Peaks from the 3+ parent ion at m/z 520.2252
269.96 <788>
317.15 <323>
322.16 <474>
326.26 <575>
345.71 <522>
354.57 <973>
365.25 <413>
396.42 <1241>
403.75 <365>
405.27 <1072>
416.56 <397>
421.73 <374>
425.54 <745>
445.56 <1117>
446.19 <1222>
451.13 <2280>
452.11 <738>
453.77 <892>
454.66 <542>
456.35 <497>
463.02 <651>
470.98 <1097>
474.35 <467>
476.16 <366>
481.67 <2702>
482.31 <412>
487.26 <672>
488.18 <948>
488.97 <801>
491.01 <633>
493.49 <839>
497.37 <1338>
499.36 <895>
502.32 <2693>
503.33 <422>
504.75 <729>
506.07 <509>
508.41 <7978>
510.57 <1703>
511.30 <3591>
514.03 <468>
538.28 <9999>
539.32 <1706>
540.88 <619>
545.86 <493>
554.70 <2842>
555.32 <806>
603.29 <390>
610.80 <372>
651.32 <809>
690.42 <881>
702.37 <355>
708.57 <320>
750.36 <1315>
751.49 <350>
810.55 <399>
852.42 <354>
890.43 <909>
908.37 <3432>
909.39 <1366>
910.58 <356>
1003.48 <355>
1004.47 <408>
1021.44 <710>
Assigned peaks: 322.16 = y(2); 354.57 = y(6)^2; 396.42 = y(7)-H3PO4^2; 445.56 = y(7)^2 or b(8)-H2O^2; 451.13 = y(3); 452.11 = y(3) iso1; 453.77 = y(8)-H3PO4^2; 511.30 = b(9)^2; 538.28 = y(4); 539.32 = y(4) iso1; 554.70 = b(10)^2; 555.32 = b(5); 603.29 = y(10)-H3PO4^2; 651.32 = y(5); 890.43 = b(8)-H2O; 908.37 = b(8); 909.39 = b(8) iso1; 1003.48 = b(9)-H2O; 1004.47 = y(8); 1021.44 = b(9)
Proposed peptide: APSWIDT(ph)GLSEM(ox)R
Match confidence: 55%
Alternative assignments: APS(ph)WIDTGLSEM(ox)R [45%]
The site of the modification is ambiguous.
Measured neutral mass: 1557.654 Da

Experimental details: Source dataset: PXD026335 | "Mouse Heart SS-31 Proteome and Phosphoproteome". The sample was sourced from Mus musculus. Sample conditions: material: heart; extract: phosphopeptide enrichment (Fe-IMAC); method: LTQ Orbitrap Velos, CID ion trap MS/MS. The protease used was trypsin. Fragmented by CID. Fragment m/z values are accurate only to about 0.5.